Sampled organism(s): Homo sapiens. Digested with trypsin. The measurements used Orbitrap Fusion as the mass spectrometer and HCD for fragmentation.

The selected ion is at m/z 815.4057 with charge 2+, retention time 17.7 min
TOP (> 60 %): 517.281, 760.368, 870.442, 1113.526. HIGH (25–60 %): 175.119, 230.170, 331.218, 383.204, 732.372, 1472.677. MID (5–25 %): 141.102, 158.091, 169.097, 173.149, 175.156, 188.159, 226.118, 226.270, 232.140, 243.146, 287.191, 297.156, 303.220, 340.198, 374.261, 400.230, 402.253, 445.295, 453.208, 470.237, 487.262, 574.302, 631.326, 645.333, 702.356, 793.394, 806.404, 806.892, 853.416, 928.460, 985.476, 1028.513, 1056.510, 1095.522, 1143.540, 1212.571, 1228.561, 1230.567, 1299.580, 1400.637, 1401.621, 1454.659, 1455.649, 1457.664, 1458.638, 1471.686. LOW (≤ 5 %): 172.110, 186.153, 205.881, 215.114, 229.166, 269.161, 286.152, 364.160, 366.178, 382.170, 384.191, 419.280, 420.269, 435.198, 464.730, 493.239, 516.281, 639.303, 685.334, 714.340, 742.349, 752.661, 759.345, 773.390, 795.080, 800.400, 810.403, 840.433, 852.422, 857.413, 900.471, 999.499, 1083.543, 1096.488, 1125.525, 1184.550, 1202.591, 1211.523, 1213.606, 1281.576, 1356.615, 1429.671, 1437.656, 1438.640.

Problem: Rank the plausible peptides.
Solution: [+229.1629]-TADGGEPAGASSPAGR
Match probability: 99%
Not ruled out: n/a

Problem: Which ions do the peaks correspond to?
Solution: 175.119 (y1+) | 232.140 (y2+) | 400.230 (y4+) | 487.262 (y5+) | 645.333 (y7+) | 702.356 (y8+) | 773.390 (y9+) | 870.442 (y10+) | 999.499 (y11+) | 1113.526 (y13+) | 1228.561 (y14+) | 1299.580 (y15+) | 331.218 (b1+) | 402.253 (b2+) | 517.281 (b3+) | 574.302 (b4+) | 631.326 (b5+) | 760.368 (b6+) | 857.413 (b7+) | 928.460 (b8+) | 985.476 (b9+) | 1056.510 (b10+) | 1143.540 (b11+) | 1230.567 (b12+) | 158.091 (y1-NH3+) | 215.114 (y2-NH3+) | 286.152 (y3-NH3+) | 383.204 (y4-NH3+) | 470.237 (y5-NH3+) | 685.334 (y8-NH3+) | 852.422 (y10-H2O+) | 853.416 (y10-NH3+) | 1095.522 (y13-H2O+) | 1096.488 (y13-NH3+) | 1211.523 (y14-NH3+) | 1281.576 (y15-H2O+) | 742.349 (b6-H2O+) | 1125.525 (b11-H2O+) | 1212.571 (b12-H2O+) | 1437.656 (b15-H2O+) | 303.220 (a1+) | 374.261 (a2+) | 732.372 (a6+) | 1028.513 (a10+) | 1202.591 (a12+) | 806.404 (prec-H2O++) | 806.892 (prec-NH3++) | 141.102 (int PA-CO) | 169.097 (int PA) | 226.118 (int PAG) | 297.156 (int PAGA) | 230.170 (tag ion)